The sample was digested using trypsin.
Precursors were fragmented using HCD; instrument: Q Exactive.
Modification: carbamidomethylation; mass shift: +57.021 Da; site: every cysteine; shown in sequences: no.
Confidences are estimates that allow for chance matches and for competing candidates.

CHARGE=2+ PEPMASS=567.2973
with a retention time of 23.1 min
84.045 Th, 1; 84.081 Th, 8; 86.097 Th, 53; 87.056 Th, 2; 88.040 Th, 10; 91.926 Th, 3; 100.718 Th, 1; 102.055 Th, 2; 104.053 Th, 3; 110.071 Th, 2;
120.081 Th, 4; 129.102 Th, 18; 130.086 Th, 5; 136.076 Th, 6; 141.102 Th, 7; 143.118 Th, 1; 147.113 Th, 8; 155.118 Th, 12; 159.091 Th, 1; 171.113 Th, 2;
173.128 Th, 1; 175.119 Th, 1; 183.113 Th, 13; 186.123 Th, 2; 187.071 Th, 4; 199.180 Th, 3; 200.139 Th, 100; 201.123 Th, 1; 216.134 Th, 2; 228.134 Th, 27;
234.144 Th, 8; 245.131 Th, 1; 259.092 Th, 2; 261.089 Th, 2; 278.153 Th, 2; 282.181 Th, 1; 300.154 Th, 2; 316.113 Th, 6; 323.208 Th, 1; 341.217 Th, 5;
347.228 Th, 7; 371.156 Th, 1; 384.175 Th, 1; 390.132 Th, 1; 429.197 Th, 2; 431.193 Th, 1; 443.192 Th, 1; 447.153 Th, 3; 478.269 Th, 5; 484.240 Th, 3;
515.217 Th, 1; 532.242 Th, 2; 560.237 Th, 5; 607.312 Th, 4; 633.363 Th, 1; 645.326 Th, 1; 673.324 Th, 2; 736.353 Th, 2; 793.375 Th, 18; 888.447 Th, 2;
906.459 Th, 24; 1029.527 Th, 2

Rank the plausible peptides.
NILGEEMLSK 99%

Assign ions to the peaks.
[(84.045, "imm(E-H2O)"), (84.081, "imm(K-NH3)"), (86.097, "imm(L/I)"), (87.056, "a1"), (102.055, "imm(E)"), (104.053, "imm(M)"), (129.102, "y1-H2O"), (130.086, "y1-NH3"), (143.118, "int(LG-CO)"), (147.113, "y1"), (171.113, "int(LG)"), (173.128, "int(LS-CO)"), (183.113, "int(LS-H2O)"), (187.071, "int(GE)"), (200.139, "a2"), (201.123, "int(LS)"), (216.134, "y2-H2O"), (228.134, "b2"), (234.144, "y2"), (245.131, "int(ML)"), (259.092, "int(EE)"), (261.089, "int(EM)"), (300.154, "int(LGE)"), (316.113, "int(GEE)"), (323.208, "b3-H2O"), (341.217, "b3"), (347.228, "y3"), (390.132, "int(EEM)"), (429.197, "int(LGEE)"), (447.153, "int(GEEM)"), (478.269, "y4"), (607.312, "y5"), (736.353, "y6"), (793.375, "y7"), (888.447, "y8-H2O"), (906.459, "y8")]

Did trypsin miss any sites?
None present.